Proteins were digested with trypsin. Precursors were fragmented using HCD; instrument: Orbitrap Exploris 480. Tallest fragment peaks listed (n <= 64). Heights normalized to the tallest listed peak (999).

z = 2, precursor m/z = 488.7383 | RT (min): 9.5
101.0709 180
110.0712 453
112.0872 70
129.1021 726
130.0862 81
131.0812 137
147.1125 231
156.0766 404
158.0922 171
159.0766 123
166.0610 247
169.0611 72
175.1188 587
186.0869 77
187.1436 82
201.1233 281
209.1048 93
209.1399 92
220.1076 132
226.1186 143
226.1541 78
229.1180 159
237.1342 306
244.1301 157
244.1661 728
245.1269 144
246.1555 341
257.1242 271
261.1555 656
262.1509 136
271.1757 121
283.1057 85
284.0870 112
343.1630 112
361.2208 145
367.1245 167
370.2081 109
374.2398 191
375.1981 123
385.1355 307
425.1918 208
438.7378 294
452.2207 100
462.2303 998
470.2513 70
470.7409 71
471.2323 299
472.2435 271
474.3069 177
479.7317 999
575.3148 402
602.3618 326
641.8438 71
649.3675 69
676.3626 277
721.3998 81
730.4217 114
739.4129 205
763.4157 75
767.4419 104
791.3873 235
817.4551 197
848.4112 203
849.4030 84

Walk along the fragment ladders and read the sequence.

The precursor is at m/z 488.7383, its charge is 2+, and its neutral mass is 975.462 Da.

y ions: C-terminus first, starting mass water plus a proton (19.018):
y1 175.1188: +156.1010 = R
y2 246.1555: +71.0367 = A
y3 375.1981: +129.0426 = E
y4 462.2303: +87.0322 = S
y5 575.3148: +113.0845 = L/I
y6 676.3626: +101.0478 = T
y7 791.3873: +115.0247 = D
y8 848.4112: +57.0239 = G
Going from the last y ion to the whole peptide (MH+): 128.06 = Q

Peptide matched to the spectrum: QGDTLSEAR, computed mass 975.462 Da. Telling L from I takes more than these masses.

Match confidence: 99%
Peak identities:
175.1188 → y1
246.1555 → y2
375.1981 → y3
462.2303 → y4
575.3148 → y5
676.3626 → y6
791.3873 → y7
848.4112 → y8
186.0869 → b2
169.0611 → b2-NH3
283.1057 → b3-H2O
284.0870 → b3-NH3
385.1355 → b4-NH3
101.0709 → a1
158.0922 → a2
479.7317 → prec-H2O(2+)
112.0872 → imm. R-NH3